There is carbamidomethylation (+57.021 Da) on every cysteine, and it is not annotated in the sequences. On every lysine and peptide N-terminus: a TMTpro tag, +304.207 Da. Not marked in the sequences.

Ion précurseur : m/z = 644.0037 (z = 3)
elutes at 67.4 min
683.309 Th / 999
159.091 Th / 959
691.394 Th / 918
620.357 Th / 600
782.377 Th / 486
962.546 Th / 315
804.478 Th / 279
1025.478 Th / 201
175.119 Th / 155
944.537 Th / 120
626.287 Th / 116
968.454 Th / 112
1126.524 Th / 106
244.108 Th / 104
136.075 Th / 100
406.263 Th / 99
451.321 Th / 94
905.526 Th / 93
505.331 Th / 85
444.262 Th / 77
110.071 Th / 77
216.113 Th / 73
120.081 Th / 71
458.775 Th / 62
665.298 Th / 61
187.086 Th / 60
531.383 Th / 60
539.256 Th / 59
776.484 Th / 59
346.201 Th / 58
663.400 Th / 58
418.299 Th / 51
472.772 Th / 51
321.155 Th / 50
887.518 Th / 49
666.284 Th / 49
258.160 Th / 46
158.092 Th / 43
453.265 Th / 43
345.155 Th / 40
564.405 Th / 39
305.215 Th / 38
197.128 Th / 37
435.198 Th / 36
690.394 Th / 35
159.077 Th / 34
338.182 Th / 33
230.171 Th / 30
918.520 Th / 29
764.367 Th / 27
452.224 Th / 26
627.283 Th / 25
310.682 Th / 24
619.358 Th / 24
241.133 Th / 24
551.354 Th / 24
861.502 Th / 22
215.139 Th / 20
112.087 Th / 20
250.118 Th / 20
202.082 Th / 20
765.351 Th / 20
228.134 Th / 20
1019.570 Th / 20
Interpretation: TVDALTGWVGSSNYR - very strong, 99%
Molecular formula: C79[13C]7H133N21[15N]2O27 | Error: -1.2 ppm | Matched intensity: 86% | Backbone bonds with an ion: 14 of 14 | Order taken from the database: none
Matched peaks:
mz,ion
175.119,y(1)
338.182,y(2)
452.224,y(3)
539.256,y(4)
626.287,y(5)
683.309,y(6)
782.377,y(7)
968.454,y(8)
1025.478,y(9)
1126.524,y(10)
406.263,b(1)
505.331,b(2)
620.357,b(3)
691.394,b(4)
804.478,b(5)
905.526,b(6)
962.546,b(7)
158.092,y(1)-NH3
321.155,y(2)-NH3
435.198,y(3)-NH3
665.298,y(6)-H2O
666.284,y(6)-NH3
764.367,y(7)-H2O
765.351,y(7)-NH3
887.518,b(6)-H2O
944.537,b(7)-H2O
663.400,a(4)
776.484,a(5)
159.077,internal TG
197.128,internal LT-H2O
202.082,internal SN
215.139,internal LT
216.113,internal GW-CO
244.108,internal GW
345.155,internal TGW
112.087,R-NH3 immonium
136.075,Y immonium
159.091,W immonium
305.215,intact tag

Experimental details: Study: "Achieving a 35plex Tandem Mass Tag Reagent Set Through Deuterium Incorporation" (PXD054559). The sample material stems from Homo sapiens. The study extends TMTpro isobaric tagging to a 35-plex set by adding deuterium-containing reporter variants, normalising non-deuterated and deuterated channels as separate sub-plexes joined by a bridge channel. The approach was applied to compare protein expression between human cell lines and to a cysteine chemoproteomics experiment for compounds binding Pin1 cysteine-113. Experimental condition: material: cells. The peptides come from proteins digested with trypsin. Fragmentation type: HCD.